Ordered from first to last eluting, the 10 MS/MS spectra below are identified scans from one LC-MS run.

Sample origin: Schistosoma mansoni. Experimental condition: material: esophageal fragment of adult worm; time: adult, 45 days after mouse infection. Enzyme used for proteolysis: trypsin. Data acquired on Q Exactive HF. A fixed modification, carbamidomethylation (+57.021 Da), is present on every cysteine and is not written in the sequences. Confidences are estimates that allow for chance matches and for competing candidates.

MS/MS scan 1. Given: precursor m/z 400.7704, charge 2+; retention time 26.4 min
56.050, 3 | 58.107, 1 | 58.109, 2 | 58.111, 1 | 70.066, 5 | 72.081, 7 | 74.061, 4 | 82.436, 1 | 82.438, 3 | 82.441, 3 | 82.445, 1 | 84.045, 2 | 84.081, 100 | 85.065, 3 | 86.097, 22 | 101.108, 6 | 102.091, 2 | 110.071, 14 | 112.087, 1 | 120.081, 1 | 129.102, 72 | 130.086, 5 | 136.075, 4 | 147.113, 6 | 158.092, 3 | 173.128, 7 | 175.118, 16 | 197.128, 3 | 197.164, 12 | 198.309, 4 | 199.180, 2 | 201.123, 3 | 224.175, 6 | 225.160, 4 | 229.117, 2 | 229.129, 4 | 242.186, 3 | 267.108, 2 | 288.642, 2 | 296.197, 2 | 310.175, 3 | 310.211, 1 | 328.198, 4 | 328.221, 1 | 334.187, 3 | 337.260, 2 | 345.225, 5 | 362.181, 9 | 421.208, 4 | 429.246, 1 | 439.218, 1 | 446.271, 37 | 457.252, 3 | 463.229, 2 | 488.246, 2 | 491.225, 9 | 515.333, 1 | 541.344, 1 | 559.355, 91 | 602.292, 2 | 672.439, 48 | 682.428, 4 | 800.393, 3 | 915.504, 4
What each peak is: 72.081: immonium V | 74.061: immonium T | 84.081: immonium K-NH3 | 86.097: immonium L/I | 101.108: a1 | 112.087: immonium R-NH3 | 158.092: y1-NH3 | 173.128: TV-CO internal | 175.118: y1 | 201.123: TV internal | 224.175: b2-H2O | 225.160: b2-NH3 | 229.129: y2-NH3 | 242.186: b2 | 310.211: LIT-H2O internal | 328.198: y3-NH3 | 328.221: LIT internal | 337.260: b3-H2O | 345.225: y3 | 429.246: y4-NH3 | 446.271: y4 | 541.344: y5-H2O | 559.355: y5 | 672.439: y6
Top hit: KLITVAR
Chance of being right: 99%

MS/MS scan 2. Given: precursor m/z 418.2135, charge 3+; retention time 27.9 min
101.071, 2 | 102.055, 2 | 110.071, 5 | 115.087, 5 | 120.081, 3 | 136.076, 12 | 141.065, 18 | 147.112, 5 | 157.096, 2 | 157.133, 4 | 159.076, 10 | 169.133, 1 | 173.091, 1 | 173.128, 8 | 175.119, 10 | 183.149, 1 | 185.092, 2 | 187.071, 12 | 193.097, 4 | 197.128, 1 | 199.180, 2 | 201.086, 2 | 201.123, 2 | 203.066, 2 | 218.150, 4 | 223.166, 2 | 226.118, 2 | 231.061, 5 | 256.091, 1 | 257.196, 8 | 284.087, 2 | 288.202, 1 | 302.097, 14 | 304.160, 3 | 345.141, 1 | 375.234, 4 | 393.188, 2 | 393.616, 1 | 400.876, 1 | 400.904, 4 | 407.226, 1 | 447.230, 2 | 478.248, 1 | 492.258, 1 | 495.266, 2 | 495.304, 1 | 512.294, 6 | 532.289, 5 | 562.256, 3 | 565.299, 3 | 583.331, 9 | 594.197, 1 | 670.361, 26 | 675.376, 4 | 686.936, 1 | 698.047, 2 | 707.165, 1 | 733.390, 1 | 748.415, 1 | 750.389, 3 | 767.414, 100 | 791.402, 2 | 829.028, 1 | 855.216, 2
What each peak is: 110.071: immonium H | 157.096: PS-CO internal | 159.076: a2 | 173.128: VT-CO internal | 175.119: y1 | 185.092: PS internal | 187.071: b2 | 201.123: VT internal | 203.066: DD-CO internal | 231.061: DD internal | 284.087: b3-H2O | 302.097: b3 | 375.234: y3 | 393.188: PSAH internal | 492.258: PSAHV internal | 495.266: y4-NH3 | 512.294: y4 | 583.331: y5 | 670.361: y6 | 750.389: y7-NH3 | 767.414: y7
Top hit: ADDAIPSAHVTR
Chance of being right: 99%

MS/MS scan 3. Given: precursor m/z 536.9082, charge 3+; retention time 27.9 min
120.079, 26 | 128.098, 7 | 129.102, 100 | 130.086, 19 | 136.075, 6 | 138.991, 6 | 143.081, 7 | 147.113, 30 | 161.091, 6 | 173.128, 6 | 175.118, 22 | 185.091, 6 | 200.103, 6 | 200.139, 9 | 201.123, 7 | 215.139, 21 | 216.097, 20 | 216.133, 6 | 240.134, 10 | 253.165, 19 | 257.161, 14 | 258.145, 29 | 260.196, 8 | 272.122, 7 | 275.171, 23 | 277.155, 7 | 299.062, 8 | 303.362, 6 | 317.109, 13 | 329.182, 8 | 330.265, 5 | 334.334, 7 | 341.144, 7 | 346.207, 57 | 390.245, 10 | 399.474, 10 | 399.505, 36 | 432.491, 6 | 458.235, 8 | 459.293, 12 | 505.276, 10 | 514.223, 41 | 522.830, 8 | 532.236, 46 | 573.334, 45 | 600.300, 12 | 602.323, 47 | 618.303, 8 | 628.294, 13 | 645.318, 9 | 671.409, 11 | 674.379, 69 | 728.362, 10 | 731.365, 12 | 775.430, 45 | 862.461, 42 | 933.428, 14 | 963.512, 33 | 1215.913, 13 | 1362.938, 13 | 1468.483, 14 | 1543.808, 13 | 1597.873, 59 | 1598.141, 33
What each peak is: 120.079: immonium F | 175.118: y1 | 215.139: a2 | 329.182: a3 | 390.245: y3 | 505.276: y4 | 602.323: y5 | 731.365: y6 | 933.428: y8
Top hit: LENGFDSDEPDSKR
Chance of being right: 90%
Probably co-isolated: SKDNSLTSTTNLAQK, charge 3, m/z 536.61; its peaks: 147.113: y1 | 216.133: b2 | 275.171: y2 | 346.207: y3 | 459.293: y4 | 532.236: b5 | 573.334: y5 | 645.318: b6 | 674.379: y6 | 775.430: y7 | 862.461: y8 | 963.512: y9

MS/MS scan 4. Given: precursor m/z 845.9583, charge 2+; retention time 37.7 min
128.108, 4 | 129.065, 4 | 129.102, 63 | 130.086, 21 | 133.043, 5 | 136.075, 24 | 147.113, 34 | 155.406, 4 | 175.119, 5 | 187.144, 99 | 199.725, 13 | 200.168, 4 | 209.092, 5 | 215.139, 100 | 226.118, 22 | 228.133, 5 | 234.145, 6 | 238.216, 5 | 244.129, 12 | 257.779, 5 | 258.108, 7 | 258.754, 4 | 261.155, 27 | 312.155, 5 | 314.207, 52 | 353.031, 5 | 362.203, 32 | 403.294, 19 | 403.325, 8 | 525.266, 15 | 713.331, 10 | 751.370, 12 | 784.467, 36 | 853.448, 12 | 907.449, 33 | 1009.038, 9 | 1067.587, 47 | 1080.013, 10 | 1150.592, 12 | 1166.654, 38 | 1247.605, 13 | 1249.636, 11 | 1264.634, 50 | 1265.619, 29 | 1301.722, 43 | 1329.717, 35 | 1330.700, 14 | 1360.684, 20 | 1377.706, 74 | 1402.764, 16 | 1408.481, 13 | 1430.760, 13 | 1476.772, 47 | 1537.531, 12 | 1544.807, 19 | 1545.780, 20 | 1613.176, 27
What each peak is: 129.102: y1-H2O | 130.086: y1-NH3 | 136.075: immonium Y | 147.113: y1 | 187.144: a2 | 215.139: b2 | 228.133: IN internal | 244.129: y2-NH3 | 261.155: y2 | 314.207: b3 | 362.203: y3 | 525.266: y4 | 784.467: b7 | 907.449: y8 | 1067.587: b10 | 1150.592: y10 | 1166.654: b11 | 1247.605: y11-NH3 | 1264.634: y11 | 1301.722: a12 | 1329.717: b12 | 1360.684: y12-NH3 | 1377.706: y12 | 1402.764: a13 | 1430.760: b13 | 1476.772: y13 | 1544.807: b14
Top hit: TLVINSRPGEVYTNK
Chance of being right: 99%

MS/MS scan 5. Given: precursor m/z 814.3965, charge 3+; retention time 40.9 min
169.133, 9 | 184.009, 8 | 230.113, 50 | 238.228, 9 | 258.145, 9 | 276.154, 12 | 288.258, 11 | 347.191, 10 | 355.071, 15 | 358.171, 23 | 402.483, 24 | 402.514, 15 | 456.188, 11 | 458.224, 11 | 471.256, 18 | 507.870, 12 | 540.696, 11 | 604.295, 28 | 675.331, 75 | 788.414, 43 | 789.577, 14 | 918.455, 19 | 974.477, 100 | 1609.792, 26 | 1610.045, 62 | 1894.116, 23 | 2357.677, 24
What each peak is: 230.113: b2 | 258.145: y2-H2O | 276.154: y2 | 347.191: y3 | 358.171: b3 | 458.224: y4-NH3 | 471.256: b4 | 604.295: y5 | 675.331: y6 | 788.414: y7 | 974.477: y9
Top hit: TQQLKPVSSYTSM(+15.99)GELAEQAEK
Chance of being right: 90%

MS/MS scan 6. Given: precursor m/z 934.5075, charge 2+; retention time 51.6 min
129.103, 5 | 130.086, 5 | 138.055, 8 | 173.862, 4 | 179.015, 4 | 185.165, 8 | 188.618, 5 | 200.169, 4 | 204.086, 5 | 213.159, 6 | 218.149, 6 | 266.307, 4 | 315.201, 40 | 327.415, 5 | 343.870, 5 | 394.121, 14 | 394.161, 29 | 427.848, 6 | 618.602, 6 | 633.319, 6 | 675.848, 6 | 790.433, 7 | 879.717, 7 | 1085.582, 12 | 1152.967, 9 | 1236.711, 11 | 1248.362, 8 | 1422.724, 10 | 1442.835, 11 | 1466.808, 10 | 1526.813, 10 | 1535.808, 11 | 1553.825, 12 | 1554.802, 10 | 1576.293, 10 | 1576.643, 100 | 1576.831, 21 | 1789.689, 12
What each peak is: 129.103: y1-H2O | 130.086: y1-NH3 | 185.165: a2 | 213.159: b2 | 218.149: y2 | 315.201: y3 | 633.319: y7 | 1085.582: y11 | 1535.808: b15-H2O | 1553.825: b15
Top hit: VLADDLRPELISGSSPAK
Chance of being right: 90%

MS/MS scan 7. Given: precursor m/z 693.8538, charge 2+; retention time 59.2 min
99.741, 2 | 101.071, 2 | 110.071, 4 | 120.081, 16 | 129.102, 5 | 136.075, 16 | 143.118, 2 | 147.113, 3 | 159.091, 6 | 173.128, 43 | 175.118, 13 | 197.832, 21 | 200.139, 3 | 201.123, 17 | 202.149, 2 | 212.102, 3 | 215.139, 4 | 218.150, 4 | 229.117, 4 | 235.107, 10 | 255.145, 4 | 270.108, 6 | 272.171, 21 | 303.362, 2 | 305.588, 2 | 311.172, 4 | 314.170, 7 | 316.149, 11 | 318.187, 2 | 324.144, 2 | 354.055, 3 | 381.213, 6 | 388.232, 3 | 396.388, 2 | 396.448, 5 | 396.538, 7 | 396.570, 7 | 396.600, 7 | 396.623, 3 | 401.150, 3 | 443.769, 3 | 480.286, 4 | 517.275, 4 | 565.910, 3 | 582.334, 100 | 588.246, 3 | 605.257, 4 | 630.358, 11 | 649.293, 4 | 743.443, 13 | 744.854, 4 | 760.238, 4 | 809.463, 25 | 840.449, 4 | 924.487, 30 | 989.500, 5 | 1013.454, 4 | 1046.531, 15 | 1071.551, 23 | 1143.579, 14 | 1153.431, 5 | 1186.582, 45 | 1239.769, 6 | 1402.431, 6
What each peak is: 120.081: immonium F | 173.128: a2 | 175.118: y1 | 201.123: b2 | 212.102: PN internal | 229.117: LD internal | 255.145: y2-NH3 | 272.171: y2 | 311.172: PNV internal | 316.149: b3 | 582.334: y5 | 809.463: y7 | 924.487: y8 | 1071.551: y9 | 1186.582: y10
Top hit: SLDFDNLPNVPR
Chance of being right: 99%

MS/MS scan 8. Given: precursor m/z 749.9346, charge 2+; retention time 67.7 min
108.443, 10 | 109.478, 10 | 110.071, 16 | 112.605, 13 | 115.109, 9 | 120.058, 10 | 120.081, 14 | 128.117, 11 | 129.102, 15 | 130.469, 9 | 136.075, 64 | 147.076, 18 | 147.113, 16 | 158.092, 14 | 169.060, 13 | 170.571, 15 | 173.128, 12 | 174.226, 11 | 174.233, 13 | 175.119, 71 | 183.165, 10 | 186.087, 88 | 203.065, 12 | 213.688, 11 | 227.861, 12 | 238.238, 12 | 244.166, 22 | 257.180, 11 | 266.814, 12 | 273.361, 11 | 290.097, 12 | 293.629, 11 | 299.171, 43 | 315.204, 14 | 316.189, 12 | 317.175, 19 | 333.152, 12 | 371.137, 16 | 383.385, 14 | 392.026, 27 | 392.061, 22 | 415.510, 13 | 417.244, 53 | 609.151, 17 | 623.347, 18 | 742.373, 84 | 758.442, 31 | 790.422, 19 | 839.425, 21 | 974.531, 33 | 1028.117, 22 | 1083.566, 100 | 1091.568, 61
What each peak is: 120.081: immonium F | 129.102: y1-H2O | 147.113: y1 | 158.092: a2 | 169.060: b2-NH3 | 186.087: b2 | 244.166: y2 | 299.171: b3 | 315.204: y3 | 974.531: y10
Top hit: GQILLSPASLGFAPK
Chance of being right: 90%

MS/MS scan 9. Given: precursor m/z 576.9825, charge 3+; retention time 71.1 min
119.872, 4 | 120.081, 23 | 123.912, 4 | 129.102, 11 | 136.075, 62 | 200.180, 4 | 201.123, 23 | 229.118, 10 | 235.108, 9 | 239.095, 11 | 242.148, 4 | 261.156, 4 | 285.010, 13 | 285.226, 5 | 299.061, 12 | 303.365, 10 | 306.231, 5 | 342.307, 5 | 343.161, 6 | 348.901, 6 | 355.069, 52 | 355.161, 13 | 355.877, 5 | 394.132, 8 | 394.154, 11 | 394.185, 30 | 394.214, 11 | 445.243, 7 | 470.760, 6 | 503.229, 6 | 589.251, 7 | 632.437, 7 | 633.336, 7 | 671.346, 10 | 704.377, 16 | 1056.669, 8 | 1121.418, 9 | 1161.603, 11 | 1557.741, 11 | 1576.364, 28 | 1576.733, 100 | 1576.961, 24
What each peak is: 120.081: immonium F | 129.102: y1-H2O | 261.156: y2 | 445.243: b4 | 503.229: y4-NH3 | 633.336: y5 | 671.346: b6 | 704.377: y6
Top hit: TPFVPEQILAIQMNK
Chance of being right: 90%

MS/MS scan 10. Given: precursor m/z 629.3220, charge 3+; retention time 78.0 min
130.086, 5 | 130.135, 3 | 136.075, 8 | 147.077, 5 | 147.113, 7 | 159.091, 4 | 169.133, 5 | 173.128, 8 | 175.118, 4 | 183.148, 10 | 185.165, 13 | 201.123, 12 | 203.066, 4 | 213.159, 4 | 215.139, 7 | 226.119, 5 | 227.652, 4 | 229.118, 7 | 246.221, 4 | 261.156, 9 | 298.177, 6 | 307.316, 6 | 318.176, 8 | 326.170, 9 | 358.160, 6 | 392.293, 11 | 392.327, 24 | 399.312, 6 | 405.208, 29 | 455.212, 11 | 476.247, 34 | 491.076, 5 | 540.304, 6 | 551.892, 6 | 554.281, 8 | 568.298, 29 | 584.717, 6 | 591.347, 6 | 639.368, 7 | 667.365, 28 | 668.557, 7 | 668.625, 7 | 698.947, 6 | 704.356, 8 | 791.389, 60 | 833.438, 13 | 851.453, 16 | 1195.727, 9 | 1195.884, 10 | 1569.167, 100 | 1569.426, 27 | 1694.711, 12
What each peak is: 130.086: y1-NH3 | 147.113: y1 | 169.133: a2 | 261.156: y2 | 298.177: LPS internal | 318.176: y3 | 326.170: PLD internal | 358.160: LDE internal | 405.208: y4 | 455.212: PLDE internal | 476.247: y5 | 554.281: b5 | 568.298: PLDEL internal | 639.368: a6 | 667.365: b6 | 704.356: y7 | 791.389: y8 | 833.438: b8-H2O | 851.453: b8
Top hit: VPLDELPSLMSDIASGNK
Chance of being right: 99%